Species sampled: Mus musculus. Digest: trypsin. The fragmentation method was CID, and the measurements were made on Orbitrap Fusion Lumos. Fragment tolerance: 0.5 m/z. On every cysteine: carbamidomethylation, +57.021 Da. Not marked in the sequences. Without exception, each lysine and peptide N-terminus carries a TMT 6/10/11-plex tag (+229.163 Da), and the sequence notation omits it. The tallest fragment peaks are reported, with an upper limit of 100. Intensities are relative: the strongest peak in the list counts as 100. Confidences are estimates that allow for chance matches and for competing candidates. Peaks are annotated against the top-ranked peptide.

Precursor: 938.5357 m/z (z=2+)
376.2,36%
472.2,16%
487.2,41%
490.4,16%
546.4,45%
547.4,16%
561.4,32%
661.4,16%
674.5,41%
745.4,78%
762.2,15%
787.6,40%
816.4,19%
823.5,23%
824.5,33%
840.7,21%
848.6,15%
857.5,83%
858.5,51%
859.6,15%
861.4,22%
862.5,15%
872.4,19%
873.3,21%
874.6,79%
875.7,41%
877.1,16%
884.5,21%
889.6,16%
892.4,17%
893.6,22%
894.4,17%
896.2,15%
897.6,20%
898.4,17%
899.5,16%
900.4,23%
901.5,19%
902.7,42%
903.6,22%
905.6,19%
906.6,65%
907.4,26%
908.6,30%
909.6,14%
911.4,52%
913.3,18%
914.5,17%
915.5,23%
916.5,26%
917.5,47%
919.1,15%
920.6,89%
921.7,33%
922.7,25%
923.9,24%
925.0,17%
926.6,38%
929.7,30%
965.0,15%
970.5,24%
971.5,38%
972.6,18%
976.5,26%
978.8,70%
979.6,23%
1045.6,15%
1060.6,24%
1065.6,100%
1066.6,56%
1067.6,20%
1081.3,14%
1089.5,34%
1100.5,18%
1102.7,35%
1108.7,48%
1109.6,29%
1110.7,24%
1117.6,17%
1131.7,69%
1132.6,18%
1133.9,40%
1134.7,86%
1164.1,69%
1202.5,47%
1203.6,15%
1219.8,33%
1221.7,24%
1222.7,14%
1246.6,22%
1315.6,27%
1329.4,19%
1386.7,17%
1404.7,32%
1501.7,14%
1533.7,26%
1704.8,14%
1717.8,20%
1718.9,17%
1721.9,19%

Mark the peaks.
376.2,y1 +K
490.4,y2 +N
561.4,y3 +A
674.5,y4 +L
787.6,y5 +I
900.4,y6 +L
1060.6,y7 +C
1131.7,y8 +A
1246.6,y9 +D
1404.7,y11 +SA
1533.7,y12 +E
472.2,b2 +IE
745.4,b5 +SAD
816.4,b6 +A
976.5,b7 +C
1089.5,b8 +L
1202.5,b9 +I
1315.6,b10 +L
1386.7,b11 +A
929.7,p-18^2
1132.6,y8 M+1
1203.6,b9 M+1

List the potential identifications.
IESADACLILANK 0.99

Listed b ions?
b2, b5, b6, b7, b8, b9, b10 and b11.